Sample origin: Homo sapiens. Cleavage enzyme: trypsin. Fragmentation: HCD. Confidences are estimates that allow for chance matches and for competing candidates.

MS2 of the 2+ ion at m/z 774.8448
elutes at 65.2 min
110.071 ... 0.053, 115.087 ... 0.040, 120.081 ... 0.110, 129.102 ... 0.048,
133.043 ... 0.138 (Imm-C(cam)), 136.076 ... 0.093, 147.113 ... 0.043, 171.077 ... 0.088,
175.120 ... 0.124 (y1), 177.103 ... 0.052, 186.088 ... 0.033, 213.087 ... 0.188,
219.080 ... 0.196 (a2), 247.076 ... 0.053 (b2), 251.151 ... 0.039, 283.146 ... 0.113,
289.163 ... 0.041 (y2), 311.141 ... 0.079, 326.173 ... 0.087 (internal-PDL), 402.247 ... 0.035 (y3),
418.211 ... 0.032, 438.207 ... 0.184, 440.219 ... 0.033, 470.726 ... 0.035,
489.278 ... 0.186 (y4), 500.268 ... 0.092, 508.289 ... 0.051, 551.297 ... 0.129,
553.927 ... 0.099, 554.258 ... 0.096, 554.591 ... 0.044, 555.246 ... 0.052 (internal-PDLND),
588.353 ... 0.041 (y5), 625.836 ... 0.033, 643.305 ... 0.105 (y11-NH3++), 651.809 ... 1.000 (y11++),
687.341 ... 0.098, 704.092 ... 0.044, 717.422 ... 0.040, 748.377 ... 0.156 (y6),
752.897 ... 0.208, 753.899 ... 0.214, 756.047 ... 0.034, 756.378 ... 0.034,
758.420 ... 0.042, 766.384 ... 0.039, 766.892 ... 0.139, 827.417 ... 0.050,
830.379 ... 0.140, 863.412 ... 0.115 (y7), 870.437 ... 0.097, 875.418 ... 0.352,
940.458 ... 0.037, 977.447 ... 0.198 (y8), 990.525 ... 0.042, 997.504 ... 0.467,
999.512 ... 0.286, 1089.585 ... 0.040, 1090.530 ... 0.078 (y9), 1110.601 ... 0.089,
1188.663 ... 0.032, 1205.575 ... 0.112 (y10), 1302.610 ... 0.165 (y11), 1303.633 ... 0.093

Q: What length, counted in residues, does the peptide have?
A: Peptide length = 13 residues.

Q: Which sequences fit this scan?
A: DMPDLNDC(cam)VSINR
ID confidence: confident, 99%

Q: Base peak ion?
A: That peak, m/z 651.809, is y11++: the last 11 residues (PDLNDCVSINR), charge 2+.

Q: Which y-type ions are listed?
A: y1, y2, y3, y4, y5, y6, y7, y8, y9, y10 and y11.